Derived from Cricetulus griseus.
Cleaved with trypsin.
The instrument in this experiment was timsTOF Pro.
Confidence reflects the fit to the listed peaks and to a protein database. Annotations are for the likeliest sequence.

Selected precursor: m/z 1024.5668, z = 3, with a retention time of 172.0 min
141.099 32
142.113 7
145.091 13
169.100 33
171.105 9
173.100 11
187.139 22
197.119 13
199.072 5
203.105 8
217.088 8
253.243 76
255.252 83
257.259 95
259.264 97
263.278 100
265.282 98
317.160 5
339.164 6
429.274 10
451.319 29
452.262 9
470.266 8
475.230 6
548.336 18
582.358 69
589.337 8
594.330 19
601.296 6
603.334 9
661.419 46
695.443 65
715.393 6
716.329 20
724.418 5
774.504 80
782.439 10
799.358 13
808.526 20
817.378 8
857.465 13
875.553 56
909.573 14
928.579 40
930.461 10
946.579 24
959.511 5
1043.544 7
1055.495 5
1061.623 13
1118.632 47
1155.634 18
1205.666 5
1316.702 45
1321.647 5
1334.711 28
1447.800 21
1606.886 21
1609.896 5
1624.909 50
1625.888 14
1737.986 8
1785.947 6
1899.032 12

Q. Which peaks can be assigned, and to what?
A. 451.319 is y1 | 548.336 is b3 | 582.358 is y2 | 601.296 is int. PASTLM | 661.419 is b4 | 695.443 is y3 | 774.504 is b5 | 808.526 is y4 | 875.553 is b6 | 909.573 is y5 | 928.579 is b7-H2O | 946.579 is b7 | 1061.623 is b8 | 1118.632 is b9 | 1155.634 is y7 | 1205.666 is b10 | 1316.702 is b11-H2O | 1334.711 is b11 | 1447.800 is b12 | 1606.886 is y12-H2O | 1624.909 is y12 | 1737.986 is y13 | 1785.947 is b16-H2O | 1899.032 is b17-H2O

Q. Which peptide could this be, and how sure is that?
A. [TMTpro]-TAAIITADGSEIPASTLMDTLLMK[TMTpro]
Probability: 99%

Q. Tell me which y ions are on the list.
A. y1, y2, y3, y4, y5, y7, y12 and y13.

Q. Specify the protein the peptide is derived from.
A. Calcium uniporter protein (A0A8C2M3L4), residues 111 to 134; number of other genes with the same peptide: 2.

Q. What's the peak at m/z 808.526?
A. The peak at m/z 808.526 is assigned to y4, which represents the last 4 residues (LLMK), charge 1+.